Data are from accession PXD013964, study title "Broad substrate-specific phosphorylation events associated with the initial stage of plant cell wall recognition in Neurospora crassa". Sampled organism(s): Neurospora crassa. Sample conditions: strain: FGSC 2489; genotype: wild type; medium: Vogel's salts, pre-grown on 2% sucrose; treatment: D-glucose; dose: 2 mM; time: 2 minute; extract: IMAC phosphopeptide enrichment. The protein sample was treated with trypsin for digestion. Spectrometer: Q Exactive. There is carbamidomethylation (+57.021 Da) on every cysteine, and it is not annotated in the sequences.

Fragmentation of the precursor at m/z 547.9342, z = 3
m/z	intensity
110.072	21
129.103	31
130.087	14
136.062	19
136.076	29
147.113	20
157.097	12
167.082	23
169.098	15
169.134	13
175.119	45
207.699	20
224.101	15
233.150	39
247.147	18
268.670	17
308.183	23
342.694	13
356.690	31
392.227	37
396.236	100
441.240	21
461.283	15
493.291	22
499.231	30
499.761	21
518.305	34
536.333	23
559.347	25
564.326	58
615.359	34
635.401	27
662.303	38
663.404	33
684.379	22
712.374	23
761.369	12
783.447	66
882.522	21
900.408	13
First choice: RVAS[Phospho]PAVVS[Phospho]PGTGKR
Estimated confidence: 0.99
Molecular formula: C63H114N22O25P2; Error: +0.4 ppm; Explained intensity: 52%; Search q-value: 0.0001; Precursor neutral mass: 1640.781 Da; Stretches of unproven order: R1-A6, V8-S9, T12-K14
Peak annotations:
| m/z | ion |
|---|---|
| 396.236 | b4-H3PO4 |
| 783.447 | y8-H3PO4 |
| 564.326 | b6-H3PO4 |
| 175.119 | y1 |
| 662.303 | b6 |
| 392.227 | y8-H3PO4²⁺ |
| 615.359 | y6 |
| 518.305 | y5 |
| 308.183 | y6²⁺ |
| 684.379 | y7-H3PO4 |
| 493.291 | b5-H3PO4 |
| 882.522 | y9-H3PO4 |
| 247.147 | b5-H3PO4²⁺ |
| 169.098 | int PA |
| 461.283 | y4 |
| 342.694 | y7-H3PO4²⁺ |
| 761.369 | b7 |